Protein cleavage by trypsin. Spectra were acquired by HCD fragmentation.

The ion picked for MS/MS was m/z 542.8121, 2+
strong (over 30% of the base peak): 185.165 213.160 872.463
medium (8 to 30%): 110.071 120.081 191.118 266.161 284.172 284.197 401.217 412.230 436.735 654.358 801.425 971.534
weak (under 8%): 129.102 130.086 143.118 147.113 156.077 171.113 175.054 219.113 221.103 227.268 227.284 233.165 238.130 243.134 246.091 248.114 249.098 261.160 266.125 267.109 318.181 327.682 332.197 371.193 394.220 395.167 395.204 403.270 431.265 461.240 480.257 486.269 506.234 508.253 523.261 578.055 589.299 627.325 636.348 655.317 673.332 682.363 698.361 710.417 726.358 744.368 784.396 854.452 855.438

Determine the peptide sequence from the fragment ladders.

The precursor at m/z 542.8121 with charge 2+ has a neutral mass of 1083.610 Da.

y series from the C-terminal end, starting value H2O + H+ (19.018):
y1 147.113: +128.095 = K
y2 284.172: +137.059 = H
y3 412.230: +128.058 = Q
y5 654.358: +242.128 = a gap that could be E + L/I, or K + N
y6 801.425: +147.067 = F
y7 872.463: +71.038 = A
y8 971.534: +99.071 = V
Spacing between the final y ion and MH+: 113.08 = L/I

b series | from N-terminus | start H+ (1.007):
b2 213.160: +212.153 = a gap that could be L/I + V
b3 284.197: +71.037 = A
b4 431.265: +147.068 = F

From these steps alone: LVAF(242.128 Da)QHK. L = Leu or Ile.

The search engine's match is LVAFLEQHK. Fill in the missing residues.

Gap 242.128 -> LE (242.127)
Peptide mass: 1083.608 Da (calculated).

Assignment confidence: firm, 99%
Labelled peaks: 147.11 [y1], 284.17 [y2], 412.23 [y3], 654.36 [y5], 327.68 [y5²⁺], 801.43 [y6], 401.22 [y6²⁺], 872.46 [y7], 436.74 [y7²⁺], 971.53 [y8], 486.27 [y8²⁺], 213.16 [b2], 284.20 [b3], 431.27 [b4], 129.10 [y1-H2O], 130.09 [y1-NH3], 266.16 [y2-H2O], 394.22 [y3-H2O], 395.20 [y3-NH3], 523.26 [y4-H2O], 636.35 [y5-H2O], 784.40 [y6-NH3], 854.45 [y7-H2O], 855.44 [y7-NH3], 461.24 [b8-NH3²⁺], 185.17 [a2], 403.27 [a4], 143.12 [internal VA-CO], 171.11 [internal VA], 191.12 [internal AF-CO], 219.11 [internal AF], 233.17 [internal FL-CO], 238.13 [internal QH-CO], 243.13 [internal LE], 261.16 [internal FL], 266.13 [internal QH], 318.18 [internal VAF], 332.20 [internal AFL], 371.19 [internal LEQ], 395.17 [internal EQH], 508.25 [internal LEQH], 110.07 [Imm-H], 120.08 [Imm-F]